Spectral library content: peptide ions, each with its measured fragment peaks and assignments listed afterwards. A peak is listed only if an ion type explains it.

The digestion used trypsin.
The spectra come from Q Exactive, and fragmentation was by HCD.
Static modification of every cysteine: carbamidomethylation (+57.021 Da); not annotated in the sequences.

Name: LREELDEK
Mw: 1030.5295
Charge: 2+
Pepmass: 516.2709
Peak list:
    112.087 14 = imm. R-NH3
    129.102 470 = y1-H2O+
    130.086 290 = y1-NH3+
    147.113 292 = y1+
    201.123 26 = internal LD-CO
    215.138 28 = internal EL-CO
    229.116 19 = internal LD
    243.132 17 = internal EL
    245.075 17 = internal DE
    253.165 100 = b2-NH3+
    258.144 565 = y2-H2O+
    270.191 41 = b2+
    276.155 266 = y2+
    373.175 13 = y3-H2O+
    382.208 29 = b3-NH3+
    391.182 25 = y3+
    399.235 24 = b3+
    500.283 50 = a4+
    504.265 14 = y4+
    507.267 36 = parent-H2O++
    511.251 35 = b4-NH3+
    528.277 191 = b4+
    613.365 38 = a5+
    641.360 93 = b5+
    738.376 14 = b6-H2O+
    739.361 21 = b6-NH3+
    756.387 999 = b6+
    762.352 18 = y6+
    857.434 88 = a7+
    885.430 147 = b7+
$$$$
Estimated probability: 0.99

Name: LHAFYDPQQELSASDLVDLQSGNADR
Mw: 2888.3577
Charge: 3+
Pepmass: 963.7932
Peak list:
    110.071 46 = imm. H
    136.075 64 = imm. Y
    159.076 87 = internal SA
    175.119 316 = y1+
    201.123 85 = internal LS
    226.118 191 = internal PQ
    229.118 62 = internal DL
    240.097 49 = internal QE-H2O
    251.149 260 = b2+
    258.107 154 = internal QE
    290.145 51 = y2+
    316.149 61 = internal SDL
    322.187 207 = b3+
    328.186 60 = internal DLV
    354.177 127 = internal PQQ
    361.133 71 = internal SASD
    361.182 91 = y3+
    371.195 41 = internal QEL
    469.253 94 = b4+
    483.219 128 = internal PQQE
    486.731 52 = b8++
    532.247 255 = y5+
    550.762 121 = b9++
    615.285 227 = b10++
    619.279 544 = y6+
    632.324 151 = b5+
    671.822 74 = b11++
    706.831 60 = b12-NH3++
    715.338 81 = b12++
    729.336 113 = b6-H2O+
    730.314 119 = y7-NH3+
    741.849 66 = b13-H2O++
    742.351 70 = b13-NH3++
    747.341 999 = b6+
    851.881 53 = b15++
    860.423 412 = y8+
    958.423 89 = y9-NH3+
    972.457 163 = b8+
    975.447 821 = y9+
    1074.514 435 = y10+
    1100.519 121 = b9+
    1187.603 168 = y11+
    1229.548 185 = b10+
    1302.637 124 = y12+
    1342.649 142 = b11+
    1389.655 209 = y13+
    1460.680 93 = y14+
    1547.730 134 = y15+
$$$$
Estimated probability: 0.99

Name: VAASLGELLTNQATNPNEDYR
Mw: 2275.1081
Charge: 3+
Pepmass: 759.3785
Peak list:
    136.075 112 = imm. Y
    143.118 222 = a2+
    159.076 58 = internal AS
    171.112 496 = b2+
    175.119 213 = y1+
    197.128 80 = internal LT-H2O
    212.103 80 = internal NP
    215.138 51 = internal LT
    216.098 147 = internal TN
    230.113 55 = internal AAS
    242.149 133 = b3+
    243.109 90 = internal NQ
    300.155 176 = internal LGE
    311.171 110 = b4-H2O+
    329.180 120 = b4+
    338.181 728 = y2+
    343.197 67 = internal AASL
    344.156 78 = internal TNQ
    397.177 190 = y6++
    413.240 51 = internal LGEL
    414.269 59 = a5+
    415.192 53 = internal TNQA
    424.255 57 = b5-H2O+
    442.266 52 = b5+
    453.207 75 = y3+
    456.171 71 = internal PNED
    628.325 106 = b7+
    696.293 75 = y5+
    723.397 55 = b8-H2O+
    741.411 116 = b8+
    776.322 63 = y6-NH3+
    793.345 999 = y6+
    907.388 316 = y7+
    1008.437 525 = y8+
    1061.460 72 = y9-H2O+
    1079.474 281 = y9+
    1207.532 55 = y10+
$$$$
Estimated probability: 0.99

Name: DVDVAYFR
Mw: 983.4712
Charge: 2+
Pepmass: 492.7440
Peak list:
    112.087 22 = imm. R-NH3
    120.081 113 = imm. F
    136.076 109 = imm. Y
    158.092 62 = y1-NH3+
    175.119 276 = y1+
    187.107 999 = a2+
    215.102 258 = b2+
    283.142 59 = internal YF-CO
    286.139 70 = internal DVA
    305.160 102 = y2-NH3+
    311.139 22 = internal YF
    322.187 38 = y2+
    330.129 175 = b3+
    468.222 44 = y3-NH3+
    485.251 87 = y3+
    556.286 293 = y4+
    655.355 202 = y5+
    770.382 398 = y6+
$$$$
Estimated probability: 0.99